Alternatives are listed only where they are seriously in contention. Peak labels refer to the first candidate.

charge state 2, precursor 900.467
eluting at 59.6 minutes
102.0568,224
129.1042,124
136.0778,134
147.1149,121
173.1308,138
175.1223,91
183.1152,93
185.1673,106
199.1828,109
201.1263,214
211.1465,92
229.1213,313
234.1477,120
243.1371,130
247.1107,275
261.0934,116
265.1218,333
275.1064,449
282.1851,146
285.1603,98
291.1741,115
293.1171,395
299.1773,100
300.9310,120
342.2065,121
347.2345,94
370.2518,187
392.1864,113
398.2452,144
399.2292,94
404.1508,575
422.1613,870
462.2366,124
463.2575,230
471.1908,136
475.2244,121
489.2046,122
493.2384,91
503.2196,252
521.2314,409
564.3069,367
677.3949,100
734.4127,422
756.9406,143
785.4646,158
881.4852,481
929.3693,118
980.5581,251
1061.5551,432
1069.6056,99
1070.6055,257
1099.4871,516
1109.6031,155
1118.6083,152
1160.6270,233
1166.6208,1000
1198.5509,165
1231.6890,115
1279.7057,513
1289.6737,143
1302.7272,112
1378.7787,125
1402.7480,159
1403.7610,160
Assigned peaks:
1166.6208  y11
422.1613  b3
404.1508  b3-H2O
1279.7057  y12
881.4852  y8
275.1064  b2-H2O
734.4127  y7
521.2314  b4
293.1171  b2
564.3069  y5
265.1218  a2
229.1213  internal-EV
503.2196  b4-H2O
980.5581  y9
463.2575  y4
102.0568  a1
201.1263  internal-EV-CO
1109.6031  y10
136.0778  imm(Y)
1378.7787  y13
129.1042  y1-H2O
342.2065  internal-EVI
147.1149  y1
234.1477  y2
392.1864  internal-YEV
677.3949  y6
399.2292  internal-EVIG
493.2384  a4
Call: EYEVIGEVFGLTTQSK
How sure: 99%
Mods: none
Monoisotopic mass: 1798.8989 Da
Backbone bonds with an ion: 13 of 15
Protein: UPF0145 protein CKN69_04505 (CKN69_04505, A0A2R8A3N5)
Location: 13-28
Taxon: Carnobacterium divergens
Stretches of unproven order: E1-Y2, T13-Q14
Probably mixed in: LGAGVLEVGGLC(cam)VIGTER/2 at m/z 900.50, with y1 175.1223, b4 299.1773, b5 398.2452, y4 462.2366, y10 1061.5551, y11 1160.6270, y12 1289.6737, y13 1402.7480

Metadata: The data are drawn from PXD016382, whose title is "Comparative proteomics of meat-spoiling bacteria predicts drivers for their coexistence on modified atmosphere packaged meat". Sample conditions: material: bacterial cells; medium: meat simulation medium; time: exponential growth phase. The digesting enzyme was trypsin. Acquired on Q Exactive HF-X with HCD.